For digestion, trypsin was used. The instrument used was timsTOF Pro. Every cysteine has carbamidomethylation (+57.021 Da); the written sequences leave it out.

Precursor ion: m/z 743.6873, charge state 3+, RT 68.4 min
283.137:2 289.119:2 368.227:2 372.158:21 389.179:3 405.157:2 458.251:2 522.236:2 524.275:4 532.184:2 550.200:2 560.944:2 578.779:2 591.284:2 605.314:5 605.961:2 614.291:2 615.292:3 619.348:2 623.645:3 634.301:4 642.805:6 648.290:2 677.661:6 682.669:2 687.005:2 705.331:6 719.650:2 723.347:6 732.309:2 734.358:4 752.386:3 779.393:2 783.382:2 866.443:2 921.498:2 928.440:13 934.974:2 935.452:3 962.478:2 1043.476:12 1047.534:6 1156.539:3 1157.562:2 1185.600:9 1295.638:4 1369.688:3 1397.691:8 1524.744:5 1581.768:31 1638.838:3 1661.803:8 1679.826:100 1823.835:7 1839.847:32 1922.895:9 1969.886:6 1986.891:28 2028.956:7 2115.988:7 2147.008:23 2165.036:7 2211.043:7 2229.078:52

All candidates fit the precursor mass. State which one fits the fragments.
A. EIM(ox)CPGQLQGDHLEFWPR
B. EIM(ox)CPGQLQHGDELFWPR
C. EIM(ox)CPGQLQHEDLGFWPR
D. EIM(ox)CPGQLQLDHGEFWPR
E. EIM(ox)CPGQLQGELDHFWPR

D
The number of matched b and y ions is 11 for A, 11 for B, 10 for C, 14 for D and 10 for E.

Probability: 0.90
Peak identities:
y3	458.251
y4	605.314
y5	734.358
y7	928.440
y8	1043.476
y8++	522.236
y9	1156.539
y9++	578.779
y10++	642.805
y11	1397.691
y14	1679.826
y15	1839.847
y16	1986.891
b4	550.200
y10-NH3++	634.301
y13-NH3++	783.382
y14-H2O	1661.803
y16-CH4SO	1922.895
y16-NH3	1969.886
b3-H2O	372.158
b4-H2O	532.184
int PGQ	283.137
Apparently also in the isolation window: LSCHFSQAIHLDAYSNPLR, charge 3, m/z 743.70; its peaks: b6 732.309, y8 935.452, y10 1185.600, y17 2028.956, y18 2115.988